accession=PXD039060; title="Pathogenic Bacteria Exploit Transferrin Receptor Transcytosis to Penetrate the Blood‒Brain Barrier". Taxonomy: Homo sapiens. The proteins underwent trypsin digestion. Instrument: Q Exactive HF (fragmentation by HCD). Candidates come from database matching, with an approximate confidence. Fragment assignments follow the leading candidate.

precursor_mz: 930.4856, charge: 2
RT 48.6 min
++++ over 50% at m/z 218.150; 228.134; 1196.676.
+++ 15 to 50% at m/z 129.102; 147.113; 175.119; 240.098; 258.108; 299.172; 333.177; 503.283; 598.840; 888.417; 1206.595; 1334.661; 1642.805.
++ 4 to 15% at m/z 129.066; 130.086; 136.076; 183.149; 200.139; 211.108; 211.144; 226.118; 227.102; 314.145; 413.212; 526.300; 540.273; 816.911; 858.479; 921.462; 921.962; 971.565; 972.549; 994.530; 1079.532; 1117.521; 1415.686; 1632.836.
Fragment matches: y1 +K = 147.113, y2 +A = 218.150, y3 +D = 333.177, y5 +GL = 503.283, y11 = 1206.595, y13 +GA = 1334.661, y16 +ANL = 1632.836, y16^2 = 816.911, b2 +VQ = 228.134, b3 +A = 299.172, b4 +N = 413.212, b5 +L = 526.300, b9 = 888.417, b16 = 1642.805, y1-H2O = 129.102, y1-NH3 = 130.086, b2-NH3 = 211.108, a2 = 200.139, precursor-H2O^2 = 921.462, precursor-NH3^2 = 921.962, int(GA) = 129.066, int(GAP) = 226.118, int(QAN) = 314.145
Suggested sequence: VQANLGAPDINIEGLDAK plus a sodium ion in place of a proton (+21.982 Da), site not determined
Probability: 90%
Observed mass: 1858.957 Da